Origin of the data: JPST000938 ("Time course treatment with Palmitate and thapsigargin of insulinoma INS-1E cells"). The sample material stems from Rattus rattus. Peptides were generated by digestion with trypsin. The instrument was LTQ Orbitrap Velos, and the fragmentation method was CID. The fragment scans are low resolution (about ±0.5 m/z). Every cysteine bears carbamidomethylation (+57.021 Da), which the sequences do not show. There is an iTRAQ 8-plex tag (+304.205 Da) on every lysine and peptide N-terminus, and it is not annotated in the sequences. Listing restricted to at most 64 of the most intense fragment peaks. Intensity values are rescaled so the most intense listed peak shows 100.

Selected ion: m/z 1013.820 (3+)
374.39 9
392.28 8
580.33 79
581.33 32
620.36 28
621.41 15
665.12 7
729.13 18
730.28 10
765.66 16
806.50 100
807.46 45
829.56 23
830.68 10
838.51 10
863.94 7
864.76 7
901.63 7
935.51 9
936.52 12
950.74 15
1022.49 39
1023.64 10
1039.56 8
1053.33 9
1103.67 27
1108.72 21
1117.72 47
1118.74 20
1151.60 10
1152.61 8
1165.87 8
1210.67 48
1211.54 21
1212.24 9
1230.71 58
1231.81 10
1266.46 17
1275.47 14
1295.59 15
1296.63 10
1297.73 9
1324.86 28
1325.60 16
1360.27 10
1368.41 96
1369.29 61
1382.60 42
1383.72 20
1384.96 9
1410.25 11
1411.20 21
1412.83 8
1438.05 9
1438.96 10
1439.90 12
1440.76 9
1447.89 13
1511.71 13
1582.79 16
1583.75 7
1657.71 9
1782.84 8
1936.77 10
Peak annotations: y6 at 580.33, y8 at 806.50, y9 at 935.51, y10 at 1022.49, y11 at 1151.60, y13 at 1295.59, y14 at 1382.60, y15 at 1511.71, y16 at 1582.79, y18 at 1782.84, y20 at 1936.77, y24++ at 1210.67, y25++ at 1275.47, y26++ at 1324.86, b1 at 392.28, b3 at 620.36, b7 at 1103.67, b10++ at 665.12, b13 at 1657.71, b13++ at 829.56, b15++ at 901.63, b18++ at 1053.33, b19++ at 1117.72, b20++ at 1165.87, b21++ at 1230.71, b14-H2O++ at 863.94, b19-H2O++ at 1108.72, y6 13C at 581.33, b3 13C at 621.41, y8 13C at 807.46, y10 13C at 1023.64, y11 13C at 1152.61, y13 13C at 1296.63, y14 13C at 1383.72, y16 13C at 1583.75
Assignment: SVEPTREPGAEAESGSESEPEPGPGPR (0.99)
Modifications: only the fixed ones
Elemental formula: C119[13C]7H199N36[15N]O50
Theoretical neutral mass: 3038.4372 Da
Share of listed intensity explained: 63%
Bonds covered: 17 of 26
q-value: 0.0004
Precursor neutral mass: 3038.438 Da
Order taken from the database: P4-E7, P8-G9, P22-R27